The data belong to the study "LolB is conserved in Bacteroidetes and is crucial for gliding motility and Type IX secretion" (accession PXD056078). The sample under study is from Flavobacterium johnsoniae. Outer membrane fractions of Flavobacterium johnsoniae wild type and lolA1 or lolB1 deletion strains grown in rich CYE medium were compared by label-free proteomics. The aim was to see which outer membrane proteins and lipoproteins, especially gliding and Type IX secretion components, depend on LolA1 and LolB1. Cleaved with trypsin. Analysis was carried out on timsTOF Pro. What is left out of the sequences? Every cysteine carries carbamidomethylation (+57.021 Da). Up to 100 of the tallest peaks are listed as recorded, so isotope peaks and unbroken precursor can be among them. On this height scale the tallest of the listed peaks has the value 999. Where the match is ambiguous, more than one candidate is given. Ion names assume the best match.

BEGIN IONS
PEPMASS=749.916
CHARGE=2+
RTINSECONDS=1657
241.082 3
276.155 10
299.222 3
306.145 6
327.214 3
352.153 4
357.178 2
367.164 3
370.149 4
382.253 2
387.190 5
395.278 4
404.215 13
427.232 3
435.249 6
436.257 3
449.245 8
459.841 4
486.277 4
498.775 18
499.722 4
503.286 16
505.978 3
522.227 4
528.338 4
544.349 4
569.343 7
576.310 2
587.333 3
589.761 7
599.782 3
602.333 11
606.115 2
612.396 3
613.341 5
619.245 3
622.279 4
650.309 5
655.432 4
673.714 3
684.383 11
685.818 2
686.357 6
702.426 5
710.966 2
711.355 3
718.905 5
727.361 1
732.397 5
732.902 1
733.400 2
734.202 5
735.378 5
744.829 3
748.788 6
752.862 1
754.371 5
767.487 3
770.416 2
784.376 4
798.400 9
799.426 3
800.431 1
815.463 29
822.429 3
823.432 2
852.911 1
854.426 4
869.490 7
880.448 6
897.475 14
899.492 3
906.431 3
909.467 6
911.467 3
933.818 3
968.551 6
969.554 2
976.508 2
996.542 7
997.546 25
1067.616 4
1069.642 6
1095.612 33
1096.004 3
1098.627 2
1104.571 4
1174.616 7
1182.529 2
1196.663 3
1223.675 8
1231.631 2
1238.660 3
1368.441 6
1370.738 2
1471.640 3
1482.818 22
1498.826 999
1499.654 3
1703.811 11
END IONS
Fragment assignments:
- 276.155: y2 +EK
- 404.215: y3 +Q
- 503.286: y4 +V
- 815.463: y7 +NVV
- 327.214: b3 +GIR
- 569.343: b5 +LE
- 798.400: b7 +DN
- 897.475: b8 +V
- 449.245: b8^2+
- 996.542: b9 +V
- 498.775: b9^2+
- 1095.612: b10 +V
- 1223.675: b11 +Q
- 387.190: y3-17
- 684.383: y6-17
- 880.448: b8-17
- 299.222: a3
- 770.416: a7
- 968.551: a9
- 1067.616: a10
- 1498.826: precursor
- 969.554: a9 isotope
Peptide: GIRLEDNVVVQEK, probability 90%
Mods: none; Elemental formula: C64H111N19O22; Calculated mass: 1497.8151 Da; Matched intensity: 79%; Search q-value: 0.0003; Measured neutral mass: 1497.817 Da; Specificity: one end was not made by the enzyme